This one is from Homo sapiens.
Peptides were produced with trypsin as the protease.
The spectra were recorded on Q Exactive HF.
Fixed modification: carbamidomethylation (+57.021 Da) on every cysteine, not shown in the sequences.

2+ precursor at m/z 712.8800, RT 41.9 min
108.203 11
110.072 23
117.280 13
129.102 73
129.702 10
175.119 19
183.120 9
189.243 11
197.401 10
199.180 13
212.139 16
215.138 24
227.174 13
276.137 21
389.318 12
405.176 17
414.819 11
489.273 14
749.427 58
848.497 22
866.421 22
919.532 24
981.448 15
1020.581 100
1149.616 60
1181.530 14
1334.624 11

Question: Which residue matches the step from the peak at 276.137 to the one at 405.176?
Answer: They sit 129.039 apart, and that matches glutamate (E) (residue mass 129.043).

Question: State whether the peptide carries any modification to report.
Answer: Yes. On the peptide: oxidation on M1.

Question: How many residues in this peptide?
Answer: Number of residues: 12.

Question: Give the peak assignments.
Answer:
1020.581 y9
1149.616 y10
749.427 y6
919.532 y8
848.497 y7
276.137 b2
175.119 y1
405.176 b3
212.139 b2-CH4SO
489.273 y4

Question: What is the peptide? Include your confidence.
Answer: M[Oxidation]KETAVFINISR (99%)

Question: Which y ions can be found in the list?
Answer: y1, y4, y6, y7, y8, y9 and y10.

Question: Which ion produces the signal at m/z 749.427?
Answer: Peak m/z 749.427 -> y6: the last 6 residues (FINISR), charge 1+.

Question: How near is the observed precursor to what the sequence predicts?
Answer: We calculate m/z 712.8819, so the error is -2.7 ppm.